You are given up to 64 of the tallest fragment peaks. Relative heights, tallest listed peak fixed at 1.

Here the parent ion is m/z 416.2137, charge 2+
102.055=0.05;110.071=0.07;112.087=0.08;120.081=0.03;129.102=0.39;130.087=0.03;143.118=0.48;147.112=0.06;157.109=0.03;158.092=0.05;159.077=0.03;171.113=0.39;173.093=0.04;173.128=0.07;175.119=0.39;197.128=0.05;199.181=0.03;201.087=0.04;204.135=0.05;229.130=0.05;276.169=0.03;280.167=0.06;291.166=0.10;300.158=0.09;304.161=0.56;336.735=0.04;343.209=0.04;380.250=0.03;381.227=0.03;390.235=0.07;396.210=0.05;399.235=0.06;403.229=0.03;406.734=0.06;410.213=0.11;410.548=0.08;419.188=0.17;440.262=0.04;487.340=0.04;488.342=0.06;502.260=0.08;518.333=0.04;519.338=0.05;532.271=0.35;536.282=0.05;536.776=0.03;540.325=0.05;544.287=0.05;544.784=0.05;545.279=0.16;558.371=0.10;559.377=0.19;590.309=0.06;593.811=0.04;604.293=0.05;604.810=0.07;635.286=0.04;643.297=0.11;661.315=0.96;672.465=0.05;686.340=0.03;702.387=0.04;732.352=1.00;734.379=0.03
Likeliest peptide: VAELDER [very strong, 99%]
Modifications: none
Theoretical neutral mass: 830.4134 Da
Precursor error: -0.7 ppm
Backbone bonds with an ion: 6 of 6
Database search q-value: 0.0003
Protein's organism: Akkermansia muciniphila
Residues the ladder does not order: none
Annotation: y6 (732.35), y5 (661.32), y2 (304.16), a2 (143.12), y1 (175.12), b2 (171.11), y4 (532.27), y3 (419.19), b3 (300.16), imm R-NH3 (112.09), y1-NH3 (158.09), imm E (102.06), int(AE-CO) (173.09), int(AE) (201.09), y1-H2O (157.11)

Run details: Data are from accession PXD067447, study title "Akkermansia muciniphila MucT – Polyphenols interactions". Species: Akkermansia muciniphila ATCC BAA-835. Sample conditions: strain: MucT (ATCC BAA-835); material: cells; medium: basal medium; treatment: vehicle control; time: 21 h. Proteins were proteolysed with trypsin. Instrument: Orbitrap Exploris 480; fragmentation: HCD.